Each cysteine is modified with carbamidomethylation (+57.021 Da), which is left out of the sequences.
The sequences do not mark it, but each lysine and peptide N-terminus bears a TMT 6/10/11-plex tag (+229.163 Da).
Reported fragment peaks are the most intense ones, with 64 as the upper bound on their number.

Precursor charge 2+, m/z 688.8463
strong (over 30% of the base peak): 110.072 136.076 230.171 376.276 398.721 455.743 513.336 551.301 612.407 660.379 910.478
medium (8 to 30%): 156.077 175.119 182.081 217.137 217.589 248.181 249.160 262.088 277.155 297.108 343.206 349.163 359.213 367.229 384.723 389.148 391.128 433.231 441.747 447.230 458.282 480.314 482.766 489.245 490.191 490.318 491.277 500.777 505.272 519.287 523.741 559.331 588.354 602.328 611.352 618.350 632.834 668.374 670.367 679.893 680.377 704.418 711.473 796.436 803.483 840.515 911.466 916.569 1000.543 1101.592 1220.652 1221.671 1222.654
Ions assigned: y1 182.081, y2 297.108, b1 367.229, b2 480.314, b3 611.352, b4 668.374, b5 796.436, b5^2+ 398.721, b6 910.478, b6^2+ 455.743, b7^2+ 505.272, b6-NH3^2+ 447.230, H immonium 110.072, Y immonium 136.076, tag ion 230.171
Rank 1: HIMGQNVADY
Posterior probability: 99%
Competing matches: none
Formula: C57[13C]4H94N15[15N]O18S
Precursor error: +1.7 ppm
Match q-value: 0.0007
Stretches of unproven order: none

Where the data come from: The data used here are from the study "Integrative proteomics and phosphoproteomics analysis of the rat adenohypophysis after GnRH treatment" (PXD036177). In terms of species, the sample is from Rattus norvegicus. The protein sample was treated with trypsin for digestion. Acquisition: HCD on Q Exactive HF.